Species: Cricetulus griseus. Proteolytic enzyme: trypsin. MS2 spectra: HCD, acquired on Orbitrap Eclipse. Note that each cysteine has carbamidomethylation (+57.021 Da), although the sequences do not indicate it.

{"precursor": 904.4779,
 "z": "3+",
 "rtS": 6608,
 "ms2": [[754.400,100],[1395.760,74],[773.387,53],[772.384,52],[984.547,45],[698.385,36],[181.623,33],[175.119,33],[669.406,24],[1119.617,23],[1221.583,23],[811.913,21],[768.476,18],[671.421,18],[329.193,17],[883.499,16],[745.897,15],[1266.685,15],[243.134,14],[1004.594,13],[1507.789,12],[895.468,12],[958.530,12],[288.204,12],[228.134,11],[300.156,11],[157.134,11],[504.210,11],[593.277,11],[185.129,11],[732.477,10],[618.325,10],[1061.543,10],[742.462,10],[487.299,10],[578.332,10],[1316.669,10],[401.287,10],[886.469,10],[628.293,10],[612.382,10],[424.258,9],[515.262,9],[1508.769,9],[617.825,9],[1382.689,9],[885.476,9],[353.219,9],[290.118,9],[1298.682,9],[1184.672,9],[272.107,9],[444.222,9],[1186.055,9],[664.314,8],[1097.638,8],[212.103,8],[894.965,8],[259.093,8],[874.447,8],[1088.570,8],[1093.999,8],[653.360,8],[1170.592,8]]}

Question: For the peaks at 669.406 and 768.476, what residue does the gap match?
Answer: Measured gap 99.070 versus residue mass 99.068: a match to valine (V).

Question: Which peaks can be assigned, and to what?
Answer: 175.119: y1 +R, 329.193: y3 +GP, 612.382: y6 +GLL, 669.406: y7 +G, 768.476: y8 +V, 883.499: y9 +D, 984.547: y10 +T, 1097.638: y11 +L, 1184.672: y12 +S, 1395.760: y14 +PN, 698.385: y14 2+, 290.118: b3 +MSA, 593.277: b6 +FGV, 664.314: b7 +A, 874.447: b9 +PL, 1316.669: b14, 272.107: b3-H2O, 1170.592: b13-H2O, 228.134: int GVA, 353.219: int APLA, 424.258: int PLAAA, 628.293: int PNSLTD

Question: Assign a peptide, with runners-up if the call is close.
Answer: MSAFGVAPLAAATQPNSLTDVGGLLGPR
Confidence: confident
Other candidates: none in contention
Probably co-isolated: LADPGSFDSNAFALLLR/2 at m/z 903.98, with 185.129: b2, 288.204: y2, 300.156: b3, 401.287: y3, 732.477: y6, 1004.594: y9, 1119.617: y10, 1266.685: y11, 1507.789: y14